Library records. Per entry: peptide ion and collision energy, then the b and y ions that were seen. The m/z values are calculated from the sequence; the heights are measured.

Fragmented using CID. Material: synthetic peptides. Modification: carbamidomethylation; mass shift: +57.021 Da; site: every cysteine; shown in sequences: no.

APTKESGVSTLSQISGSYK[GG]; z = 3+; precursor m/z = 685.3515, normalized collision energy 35
mz=261.156 rel=500 annotation=y1, mz=270.145 rel=20 annotation=b3,
mz=284.640 rel=30 annotation=y4++, mz=328.156 rel=20 annotation=y5++,
mz=385.706 rel=30 annotation=b8++, mz=398.240 rel=50 annotation=b4,
mz=424.219 rel=460 annotation=y2, mz=429.222 rel=20 annotation=b9++,
mz=448.727 rel=40 annotation=y7++, mz=479.746 rel=80 annotation=b10++,
mz=492.243 rel=110 annotation=y8++, mz=511.251 rel=170 annotation=y3,
mz=527.282 rel=320 annotation=b5, mz=536.288 rel=190 annotation=b11++,
mz=548.785 rel=70 annotation=y9++, mz=568.273 rel=649 annotation=y4,
mz=579.804 rel=150 annotation=b12++, mz=599.309 rel=80 annotation=y10++,
mz=614.314 rel=80 annotation=b6, mz=642.825 rel=100 annotation=y11++,
mz=643.833 rel=340 annotation=b13++, mz=655.305 rel=999 annotation=y5,
mz=671.336 rel=70 annotation=b7, mz=692.359 rel=40 annotation=y12++,
mz=700.375 rel=470 annotation=b14++, mz=720.870 rel=20 annotation=y13++,
mz=743.891 rel=689 annotation=b15++, mz=764.386 rel=40 annotation=y14++,
mz=768.389 rel=420 annotation=y6, mz=770.404 rel=220 annotation=b8,
mz=772.402 rel=110 annotation=b16++, mz=815.918 rel=210 annotation=b17++,
mz=828.907 rel=50 annotation=y15++, mz=857.436 rel=110 annotation=b9,
mz=892.955 rel=20 annotation=y16++, mz=896.447 rel=170 annotation=y7,
mz=897.449 rel=430 annotation=b18++, mz=943.479 rel=30 annotation=y17++,
mz=958.484 rel=80 annotation=b10, mz=983.479 rel=519 annotation=y8,
mz=992.005 rel=20 annotation=y18++, mz=1071.568 rel=80 annotation=b11,
mz=1096.563 rel=50 annotation=y9, mz=1158.600 rel=30 annotation=b12,
mz=1197.611 rel=20 annotation=y10, mz=1284.643 rel=20 annotation=y11

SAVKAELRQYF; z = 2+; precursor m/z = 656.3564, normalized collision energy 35
mz=258.145 rel=49 annotation=b3, mz=329.150 rel=65 annotation=y2,
mz=386.240 rel=65 annotation=b4, mz=428.256 rel=82 annotation=b8++,
mz=457.277 rel=115 annotation=b5, mz=492.285 rel=82 annotation=b9++,
mz=527.788 rel=377 annotation=y8++, mz=573.817 rel=999 annotation=b10++,
mz=577.322 rel=229 annotation=y9++, mz=586.320 rel=147 annotation=b6,
mz=612.840 rel=131 annotation=y10++, mz=613.309 rel=213 annotation=y4,
mz=699.404 rel=49 annotation=b7, mz=726.393 rel=229 annotation=y5,
mz=855.505 rel=344 annotation=b8, mz=926.473 rel=639 annotation=y7,
mz=983.563 rel=49 annotation=b9, mz=1054.568 rel=147 annotation=y8,
mz=1146.627 rel=49 annotation=b10

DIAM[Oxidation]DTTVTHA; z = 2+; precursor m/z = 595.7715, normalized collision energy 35
mz=229.118 rel=217 annotation=b2, mz=300.155 rel=174 annotation=b3,
mz=328.162 rel=434 annotation=y3, mz=427.230 rel=174 annotation=y4,
mz=446.197 rel=130 annotation=y8++, mz=447.191 rel=348 annotation=b4,
mz=481.716 rel=999 annotation=y9++, mz=528.278 rel=825 annotation=y5,
mz=538.258 rel=261 annotation=y10++, mz=551.248 rel=434 annotation=b10++,
mz=562.218 rel=304 annotation=b5, mz=629.325 rel=391 annotation=y6,
mz=663.265 rel=217 annotation=b6, mz=744.352 rel=739 annotation=y7,
mz=764.313 rel=130 annotation=b7, mz=863.382 rel=261 annotation=b8,
mz=891.388 rel=348 annotation=y8, mz=962.425 rel=434 annotation=y9,
mz=964.429 rel=43 annotation=b9

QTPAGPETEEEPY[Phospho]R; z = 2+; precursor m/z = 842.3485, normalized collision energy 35
mz=418.149 rel=10 annotation=y2, mz=515.201 rel=330 annotation=y3,
mz=615.240 rel=70 annotation=y9++, mz=644.244 rel=140 annotation=y4,
mz=679.269 rel=30 annotation=y11++, mz=727.795 rel=999 annotation=y12++,
mz=773.287 rel=80 annotation=y5, mz=778.319 rel=260 annotation=y13++,
mz=782.368 rel=30 annotation=b8, mz=902.329 rel=40 annotation=y6,
mz=1003.377 rel=50 annotation=y7, mz=1040.453 rel=10 annotation=b10,
mz=1132.419 rel=10 annotation=y8, mz=1169.496 rel=50 annotation=b11,
mz=1229.472 rel=70 annotation=y9, mz=1266.548 rel=20 annotation=b12,
mz=1286.494 rel=80 annotation=y10, mz=1454.583 rel=60 annotation=y12,
mz=1509.578 rel=20 annotation=b13

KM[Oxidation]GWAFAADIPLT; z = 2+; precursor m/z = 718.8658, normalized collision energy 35
mz=330.202 rel=330 annotation=y3, mz=443.286 rel=40 annotation=y4,
mz=519.238 rel=20 annotation=b4, mz=554.268 rel=40 annotation=b10++,
mz=558.313 rel=20 annotation=y5, mz=590.276 rel=30 annotation=b5,
mz=602.795 rel=80 annotation=b11++, mz=629.350 rel=20 annotation=y6,
mz=659.337 rel=220 annotation=b12++, mz=700.388 rel=60 annotation=y7,
mz=737.344 rel=40 annotation=b6, mz=808.381 rel=60 annotation=b7,
mz=847.456 rel=20 annotation=y8, mz=879.418 rel=60 annotation=b8,
mz=994.445 rel=70 annotation=b9, mz=1104.572 rel=10 annotation=y10,
mz=1107.529 rel=999 annotation=b10

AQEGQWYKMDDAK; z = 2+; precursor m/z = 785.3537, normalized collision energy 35
mz=329.146 rel=70 annotation=b3, mz=333.177 rel=210 annotation=y3,
mz=386.167 rel=30 annotation=b4, mz=448.204 rel=120 annotation=y4,
mz=496.235 rel=20 annotation=b8++, mz=514.226 rel=60 annotation=b5,
mz=528.745 rel=10 annotation=y8++, mz=561.755 rel=60 annotation=b9++,
mz=579.244 rel=330 annotation=y5, mz=592.774 rel=20 annotation=y9++,
mz=619.269 rel=10 annotation=b10++, mz=621.285 rel=350 annotation=y10++,
mz=676.782 rel=270 annotation=b11++, mz=685.806 rel=549 annotation=y11++,
mz=700.305 rel=130 annotation=b6, mz=707.339 rel=380 annotation=y6,
mz=712.301 rel=30 annotation=b12++, mz=749.835 rel=110 annotation=y12++,
mz=863.368 rel=130 annotation=b7, mz=870.403 rel=500 annotation=y7,
mz=991.463 rel=60 annotation=b8, mz=1056.482 rel=480 annotation=y8,
mz=1122.504 rel=90 annotation=b9, mz=1184.541 rel=70 annotation=y9,
mz=1237.531 rel=360 annotation=b10, mz=1241.562 rel=330 annotation=y10,
mz=1352.558 rel=999 annotation=b11, mz=1370.604 rel=260 annotation=y11,
mz=1423.595 rel=150 annotation=b12

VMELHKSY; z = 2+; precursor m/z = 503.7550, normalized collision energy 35
mz=182.081 rel=176 annotation=y1, mz=231.116 rel=132 annotation=b2,
mz=269.113 rel=88 annotation=y2, mz=360.159 rel=118 annotation=b3,
mz=369.702 rel=44 annotation=b6++, mz=388.701 rel=103 annotation=y6++,
mz=397.208 rel=176 annotation=y3, mz=413.218 rel=999 annotation=b7++,
mz=454.221 rel=367 annotation=y7++, mz=473.243 rel=73 annotation=b4,
mz=534.267 rel=176 annotation=y4, mz=610.302 rel=88 annotation=b5,
mz=647.351 rel=132 annotation=y5, mz=738.397 rel=176 annotation=b6,
mz=776.394 rel=323 annotation=y6, mz=825.429 rel=147 annotation=b7,
mz=907.434 rel=44 annotation=y7

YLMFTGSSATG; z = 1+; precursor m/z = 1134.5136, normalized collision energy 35
mz=479.210 rel=32 annotation=y6, mz=555.264 rel=16 annotation=b4,
mz=580.257 rel=274 annotation=y7, mz=656.311 rel=113 annotation=b5,
mz=713.333 rel=113 annotation=b6, mz=727.326 rel=290 annotation=y8,
mz=800.365 rel=226 annotation=b7, mz=858.366 rel=193 annotation=y9,
mz=887.397 rel=290 annotation=b8, mz=958.434 rel=902 annotation=b9,
mz=1059.482 rel=999 annotation=b10

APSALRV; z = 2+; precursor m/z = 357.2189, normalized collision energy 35
mz=169.097 rel=280 annotation=b2, mz=256.129 rel=40 annotation=b3,
mz=273.174 rel=100 annotation=y5++, mz=274.187 rel=30 annotation=y2,
mz=298.679 rel=110 annotation=b6++, mz=321.700 rel=999 annotation=y6++,
mz=327.166 rel=40 annotation=b4, mz=387.271 rel=150 annotation=y3,
mz=440.250 rel=10 annotation=b5, mz=458.309 rel=80 annotation=y4,
mz=545.341 rel=589 annotation=y5, mz=596.352 rel=10 annotation=b6,
mz=642.393 rel=20 annotation=y6

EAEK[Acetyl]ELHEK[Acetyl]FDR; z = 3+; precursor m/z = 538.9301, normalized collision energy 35
mz=175.119 rel=110 annotation=y1, mz=201.087 rel=110 annotation=b2,
mz=250.621 rel=40 annotation=b4++, mz=290.146 rel=40 annotation=y2,
mz=304.164 rel=10 annotation=y4++, mz=315.142 rel=10 annotation=b5++,
mz=330.130 rel=10 annotation=b3, mz=368.685 rel=90 annotation=y5++,
mz=371.685 rel=50 annotation=b6++, mz=437.214 rel=340 annotation=y3,
mz=440.214 rel=230 annotation=b7++, mz=493.756 rel=999 annotation=y7++,
mz=500.235 rel=70 annotation=b4, mz=504.735 rel=200 annotation=b8++,
mz=558.278 rel=140 annotation=y8++, mz=589.788 rel=50 annotation=b9++,
mz=607.320 rel=200 annotation=y4, mz=629.278 rel=280 annotation=b5,
mz=643.330 rel=20 annotation=y9++, mz=663.322 rel=50 annotation=b10++,
mz=707.852 rel=619 annotation=y10++, mz=720.836 rel=350 annotation=b11++,
mz=736.362 rel=360 annotation=y5, mz=742.362 rel=120 annotation=b6,
mz=743.370 rel=80 annotation=y11++, mz=873.421 rel=60 annotation=y6,
mz=879.421 rel=70 annotation=b7, mz=986.505 rel=20 annotation=y7,
mz=1008.463 rel=10 annotation=b8, mz=1115.548 rel=10 annotation=y8

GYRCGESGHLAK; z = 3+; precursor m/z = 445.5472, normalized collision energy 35
mz=147.113 rel=130 annotation=y1, mz=218.150 rel=143 annotation=y2,
mz=221.092 rel=26 annotation=b2, mz=234.650 rel=117 annotation=y4++,
mz=263.161 rel=78 annotation=y5++, mz=297.626 rel=65 annotation=b5++,
mz=306.677 rel=493 annotation=y6++, mz=331.234 rel=169 annotation=y3,
mz=362.148 rel=259 annotation=b6++, mz=377.193 rel=91 annotation=b3,
mz=399.709 rel=13 annotation=y8++, mz=405.664 rel=143 annotation=b7++,
mz=434.174 rel=376 annotation=b8++, mz=468.293 rel=130 annotation=y4,
mz=479.724 rel=78 annotation=y9++, mz=502.704 rel=272 annotation=b9++,
mz=525.314 rel=285 annotation=y5, mz=537.224 rel=350 annotation=b4,
mz=557.775 rel=467 annotation=y10++, mz=559.246 rel=558 annotation=b10++,
mz=594.245 rel=999 annotation=b5, mz=612.346 rel=584 annotation=y6,
mz=639.306 rel=143 annotation=y11++, mz=723.288 rel=298 annotation=b6,
mz=741.389 rel=26 annotation=y7, mz=810.320 rel=26 annotation=b7,
mz=867.341 rel=39 annotation=b8

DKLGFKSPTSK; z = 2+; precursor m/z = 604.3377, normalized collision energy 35
mz=234.145 rel=30 annotation=y2, mz=244.129 rel=90 annotation=b2,
mz=260.142 rel=30 annotation=y5++, mz=335.193 rel=10 annotation=y3,
mz=357.213 rel=140 annotation=b3, mz=397.724 rel=20 annotation=y7++,
mz=414.235 rel=70 annotation=b4, mz=426.235 rel=20 annotation=y8++,
mz=432.245 rel=110 annotation=y4, mz=437.245 rel=10 annotation=b8++,
mz=482.777 rel=320 annotation=y9++, mz=487.769 rel=20 annotation=b9++,
mz=519.277 rel=220 annotation=y5, mz=531.285 rel=60 annotation=b10++,
mz=546.824 rel=999 annotation=y10++, mz=561.303 rel=170 annotation=b5,
mz=647.372 rel=160 annotation=y6, mz=689.398 rel=120 annotation=b6,
mz=776.430 rel=70 annotation=b7, mz=794.441 rel=130 annotation=y7,
mz=851.462 rel=649 annotation=y8, mz=873.483 rel=10 annotation=b8,
mz=964.546 rel=390 annotation=y9, mz=974.531 rel=50 annotation=b9,
mz=1061.563 rel=90 annotation=b10